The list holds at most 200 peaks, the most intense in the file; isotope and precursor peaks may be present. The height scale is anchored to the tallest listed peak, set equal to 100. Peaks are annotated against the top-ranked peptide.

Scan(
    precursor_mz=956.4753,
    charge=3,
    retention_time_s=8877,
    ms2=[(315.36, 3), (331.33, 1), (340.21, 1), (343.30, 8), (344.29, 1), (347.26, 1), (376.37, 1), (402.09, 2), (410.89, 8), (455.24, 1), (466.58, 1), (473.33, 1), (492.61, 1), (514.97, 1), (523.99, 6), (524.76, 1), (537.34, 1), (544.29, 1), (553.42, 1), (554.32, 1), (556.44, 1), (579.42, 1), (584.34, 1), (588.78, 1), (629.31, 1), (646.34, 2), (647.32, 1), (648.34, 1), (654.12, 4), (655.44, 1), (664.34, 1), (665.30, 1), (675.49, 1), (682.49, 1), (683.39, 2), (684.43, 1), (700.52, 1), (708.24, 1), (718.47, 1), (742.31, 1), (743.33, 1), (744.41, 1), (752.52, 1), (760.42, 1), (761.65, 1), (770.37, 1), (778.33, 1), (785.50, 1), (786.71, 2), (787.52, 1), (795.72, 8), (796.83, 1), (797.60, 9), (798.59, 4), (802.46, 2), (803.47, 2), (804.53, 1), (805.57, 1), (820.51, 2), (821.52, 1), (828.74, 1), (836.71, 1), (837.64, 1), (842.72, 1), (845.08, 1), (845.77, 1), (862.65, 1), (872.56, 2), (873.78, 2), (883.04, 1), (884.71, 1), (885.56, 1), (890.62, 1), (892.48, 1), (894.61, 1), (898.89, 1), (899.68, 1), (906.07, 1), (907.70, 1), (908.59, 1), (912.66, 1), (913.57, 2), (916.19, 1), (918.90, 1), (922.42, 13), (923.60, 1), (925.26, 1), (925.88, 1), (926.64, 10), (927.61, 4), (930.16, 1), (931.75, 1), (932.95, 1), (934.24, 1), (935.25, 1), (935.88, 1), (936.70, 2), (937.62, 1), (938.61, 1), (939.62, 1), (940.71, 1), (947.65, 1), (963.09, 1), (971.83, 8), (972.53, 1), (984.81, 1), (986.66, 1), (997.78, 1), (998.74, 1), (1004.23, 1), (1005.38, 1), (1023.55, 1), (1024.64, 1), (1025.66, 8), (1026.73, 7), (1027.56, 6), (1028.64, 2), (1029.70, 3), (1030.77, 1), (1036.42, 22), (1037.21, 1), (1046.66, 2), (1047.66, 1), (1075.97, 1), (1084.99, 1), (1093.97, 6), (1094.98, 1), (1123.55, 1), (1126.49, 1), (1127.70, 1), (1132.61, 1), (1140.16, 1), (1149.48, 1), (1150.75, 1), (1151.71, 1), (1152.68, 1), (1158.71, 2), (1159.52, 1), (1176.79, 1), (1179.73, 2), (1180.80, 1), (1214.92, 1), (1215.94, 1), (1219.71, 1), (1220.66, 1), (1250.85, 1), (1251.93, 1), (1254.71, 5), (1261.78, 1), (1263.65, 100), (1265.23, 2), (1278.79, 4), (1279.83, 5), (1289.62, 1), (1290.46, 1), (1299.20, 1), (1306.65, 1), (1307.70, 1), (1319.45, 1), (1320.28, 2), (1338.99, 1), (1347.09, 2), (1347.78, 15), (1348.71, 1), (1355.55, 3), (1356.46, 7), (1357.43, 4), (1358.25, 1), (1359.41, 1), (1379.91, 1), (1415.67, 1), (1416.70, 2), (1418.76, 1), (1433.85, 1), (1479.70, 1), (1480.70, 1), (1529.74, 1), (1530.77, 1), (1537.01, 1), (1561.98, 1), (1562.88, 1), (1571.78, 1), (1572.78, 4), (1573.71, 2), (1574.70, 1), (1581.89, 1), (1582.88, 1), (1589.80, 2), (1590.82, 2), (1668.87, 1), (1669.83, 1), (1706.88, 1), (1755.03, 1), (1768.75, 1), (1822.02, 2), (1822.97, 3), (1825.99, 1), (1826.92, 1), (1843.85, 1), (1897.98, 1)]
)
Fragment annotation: 820.51 (y7+) | 410.89 (y7++) | 1046.66 (y9+ +PE) | 523.99 (y9++) | 654.12 (y11++ +ME) | 795.72 (y14++ +PGE) | 873.78 (y16++ +GV) | 922.42 (y17++ +P) | 971.83 (y18++ +V) | 1036.42 (y19++ +E) | 343.30 (b1+ +[TMT6plex]-I) | 797.60 (b5+) | 926.64 (b6+ +E) | 1025.66 (b7+ +V) | 1278.79 (b10+ +PGV) | 1822.02 (b15+) | 1347.09 (b23++) | 803.47 (y7-NH3+) | 1572.78 (y14-NH3+) | 315.36 (a1+) | 798.59 (b5+ 13C) | 804.53 (y7-NH3+ 13C) | 821.52 (y7+ 13C) | 927.61 (b6+ 13C) | 1026.73 (b7+ 13C) | 1047.66 (y9+ 13C) | 1573.71 (y14-NH3+ 13C) | 1822.97 (b15+ 13C)
Sequences that fit:
1. [TMT6plex]-IPLEDEVPGVPGEMEPEPGYRGDR, firm, 99%
Molecular formula: C122[13C]4H196N31[15N]O42S | Calculated mass: 2866.4010 Da | Precursor error: +1.1 ppm | Matched intensity: 35% | From protein: Chromodomain-helicase-DNA-binding protein 3 (CHD3, Q12873) | Stretches of unproven order: P2-D5, G9-V10, P11-E13, M14-E15, P16-E17, P18-D23

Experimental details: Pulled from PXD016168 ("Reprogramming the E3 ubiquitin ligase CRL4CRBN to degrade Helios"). The sample was sourced from Homo sapiens. Experimental condition: run type: fraction series; strain: Jurkat; material: cells; health: T-cell acute lymphoblastic leukemia cell line; time: 4 hours; tmt channels: vehicle (DMSO) x3, ALV1 1 µM, ALV2 1 µM; fraction: 20. Enzyme: trypsin. MS instrument: Orbitrap Fusion Lumos | fragmentation: CID. MS2 resolution: low (0.5 m/z tolerance).